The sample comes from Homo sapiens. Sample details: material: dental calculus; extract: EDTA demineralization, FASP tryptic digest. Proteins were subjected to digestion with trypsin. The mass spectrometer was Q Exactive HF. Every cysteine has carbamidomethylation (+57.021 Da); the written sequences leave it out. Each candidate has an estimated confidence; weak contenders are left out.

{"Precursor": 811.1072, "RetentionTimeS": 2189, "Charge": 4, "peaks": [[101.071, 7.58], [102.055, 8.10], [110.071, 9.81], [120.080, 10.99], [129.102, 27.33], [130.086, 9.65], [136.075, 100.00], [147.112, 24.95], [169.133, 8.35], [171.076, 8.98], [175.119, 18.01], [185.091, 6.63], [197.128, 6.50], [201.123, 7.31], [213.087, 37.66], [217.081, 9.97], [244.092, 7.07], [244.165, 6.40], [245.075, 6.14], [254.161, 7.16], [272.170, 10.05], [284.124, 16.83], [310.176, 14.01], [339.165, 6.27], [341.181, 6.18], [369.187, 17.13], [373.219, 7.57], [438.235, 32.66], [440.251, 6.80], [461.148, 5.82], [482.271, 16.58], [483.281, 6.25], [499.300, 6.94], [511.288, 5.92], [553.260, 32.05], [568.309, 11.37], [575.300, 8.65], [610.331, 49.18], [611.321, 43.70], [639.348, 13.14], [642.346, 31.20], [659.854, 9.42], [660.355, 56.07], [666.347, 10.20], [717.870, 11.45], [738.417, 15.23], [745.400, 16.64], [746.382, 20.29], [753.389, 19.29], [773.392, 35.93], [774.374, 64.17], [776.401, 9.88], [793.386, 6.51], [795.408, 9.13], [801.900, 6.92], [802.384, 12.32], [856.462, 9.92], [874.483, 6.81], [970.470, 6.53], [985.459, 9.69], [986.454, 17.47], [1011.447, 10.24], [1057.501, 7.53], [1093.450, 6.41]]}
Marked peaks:
* 147.11 = y1
* 310.18 = y2
* 438.24 = y4
* 553.26 = y5
* 666.35 = y6
* 1093.45 = y19^2
* 254.16 = b2
* 369.19 = b3
* 482.27 = b4
* 610.33 = b5
* 773.39 = b6
* 129.10 = y1-H2O
* 130.09 = y1-NH3
* 745.40 = a6
* 244.09 = internal N(+0.98)GA
* 284.12 = internal PDA
* 461.15 = internal TDED
* 101.07 = Imm-Q
* 102.06 = Imm-E
* 110.07 = Imm-H
* 136.08 = Imm-Y
Candidate: RPDIQYPDATDEDITSHM(+15.99)ESEELN(+0.98)GAYK
Confidence in the match: 0.85
PTMs: oxidation on M18 and deamidation on N24
Theoretical neutral mass: 3240.4041 Da
Precursor mass error: -1.4 ppm
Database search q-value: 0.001
From protein: Osteopontin (SPP1, P10451)
Protein positions: 176-203
Order taken from the database: R1-P2, P7-A9, T10-E22, G25-A26